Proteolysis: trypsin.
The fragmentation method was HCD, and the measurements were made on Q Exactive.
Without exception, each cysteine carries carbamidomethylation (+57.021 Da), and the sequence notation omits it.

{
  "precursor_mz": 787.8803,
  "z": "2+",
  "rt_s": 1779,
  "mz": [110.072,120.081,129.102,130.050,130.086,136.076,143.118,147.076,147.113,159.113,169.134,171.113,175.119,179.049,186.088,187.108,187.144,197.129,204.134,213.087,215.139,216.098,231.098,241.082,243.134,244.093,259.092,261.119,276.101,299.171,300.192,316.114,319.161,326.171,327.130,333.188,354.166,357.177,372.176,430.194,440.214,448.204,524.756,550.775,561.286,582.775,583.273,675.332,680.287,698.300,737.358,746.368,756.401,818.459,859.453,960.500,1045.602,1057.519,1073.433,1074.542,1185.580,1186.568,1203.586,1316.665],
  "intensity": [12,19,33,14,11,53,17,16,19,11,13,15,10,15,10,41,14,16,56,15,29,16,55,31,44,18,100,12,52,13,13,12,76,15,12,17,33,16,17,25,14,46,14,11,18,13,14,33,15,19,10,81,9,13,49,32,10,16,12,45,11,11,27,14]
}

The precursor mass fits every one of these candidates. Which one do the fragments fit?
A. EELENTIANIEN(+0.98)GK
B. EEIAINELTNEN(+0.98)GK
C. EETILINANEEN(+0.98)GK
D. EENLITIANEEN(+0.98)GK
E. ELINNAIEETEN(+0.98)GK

Candidate A. Counting the matched b and y ions gives 14 for A, 8 for B, 6 for C, 6 for D and 5 for E.

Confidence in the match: 99%
Peaks accounted for: 129.102 [y1-H2O], 130.086 [y1-NH3], 147.113 [y1], 186.088 [AN internal], 187.108 [y2-NH3], 187.144 [TI-CO internal], 197.129 [TI-H2O internal], 204.134 [y2], 215.139 [TI internal], 216.098 [NT internal], 231.098 [a2], 241.082 [b2-H2O], 243.134 [EL internal], 244.093 [EN internal], 259.092 [b2], 299.171 [IAN internal], 319.161 [y3], 354.166 [b3-H2O], 357.177 [LEN internal], 372.176 [b3], 430.194 [y4-H2O], 448.204 [y4], 561.286 [y5], 675.332 [y6], 698.300 [b6-H2O], 746.368 [y7], 859.453 [y8], 960.500 [y9], 1057.519 [y10-NH3], 1074.542 [y10], 1185.580 [y11-H2O], 1186.568 [y11-NH3], 1203.586 [y11], 1316.665 [y12]